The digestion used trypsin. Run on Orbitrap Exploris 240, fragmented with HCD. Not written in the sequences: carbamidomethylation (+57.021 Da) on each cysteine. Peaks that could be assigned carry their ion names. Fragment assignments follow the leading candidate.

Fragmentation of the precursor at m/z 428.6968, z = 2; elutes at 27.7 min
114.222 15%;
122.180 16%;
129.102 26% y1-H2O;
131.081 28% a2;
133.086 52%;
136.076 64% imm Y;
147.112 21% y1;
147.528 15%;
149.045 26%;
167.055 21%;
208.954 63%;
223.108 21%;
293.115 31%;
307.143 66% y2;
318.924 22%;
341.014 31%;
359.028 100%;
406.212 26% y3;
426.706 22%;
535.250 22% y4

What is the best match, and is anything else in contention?
1. ASYEVCK (0.95)

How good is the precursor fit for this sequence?
The error is -0.7 ppm relative to the theoretical m/z of 428.6971.